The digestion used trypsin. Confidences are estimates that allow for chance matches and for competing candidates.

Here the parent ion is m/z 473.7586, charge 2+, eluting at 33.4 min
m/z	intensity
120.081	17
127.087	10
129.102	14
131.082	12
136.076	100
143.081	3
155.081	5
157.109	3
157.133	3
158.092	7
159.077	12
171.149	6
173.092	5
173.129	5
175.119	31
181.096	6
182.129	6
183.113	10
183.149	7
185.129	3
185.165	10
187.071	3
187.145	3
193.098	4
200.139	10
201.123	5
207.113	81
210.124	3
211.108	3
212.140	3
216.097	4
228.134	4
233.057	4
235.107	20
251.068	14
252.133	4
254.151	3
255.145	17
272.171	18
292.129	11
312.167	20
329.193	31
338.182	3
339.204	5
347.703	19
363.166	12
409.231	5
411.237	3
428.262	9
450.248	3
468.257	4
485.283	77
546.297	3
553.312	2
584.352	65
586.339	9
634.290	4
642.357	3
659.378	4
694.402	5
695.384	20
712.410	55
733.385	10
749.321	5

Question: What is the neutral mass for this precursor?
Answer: In daltons, 945.503, from (m/z − 1.00728) × 2.

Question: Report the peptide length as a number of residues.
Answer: Residues: 9.

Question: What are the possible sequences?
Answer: AYQVGVGPR (0.99)

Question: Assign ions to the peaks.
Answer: int. GP-CO = 127.087 | immonium Y = 136.076 | int. GP = 155.081 | y1-H2O = 157.109 | y1-NH3 = 158.092 | y1 = 175.119 | int. QV-CO = 200.139 | a2 = 207.113 | int. QV = 228.134 | b2 = 235.107 | int. VGP = 254.151 | y2-NH3 = 255.145 | y2 = 272.171 | int. YQ = 292.129 | y3-NH3 = 312.167 | y3 = 329.193 | b3 = 363.166 | y4-NH3 = 411.237 | y4 = 428.262 | y5-NH3 = 468.257 | y5 = 485.283 | y6 = 584.352 | y7-NH3 = 695.384 | y7 = 712.410

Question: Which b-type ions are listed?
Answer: b2 and b3.

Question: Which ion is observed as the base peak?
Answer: It is immonium Y at m/z 136.076: the immonium ion of tyrosine.

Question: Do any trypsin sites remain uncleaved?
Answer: Missed sites: 0.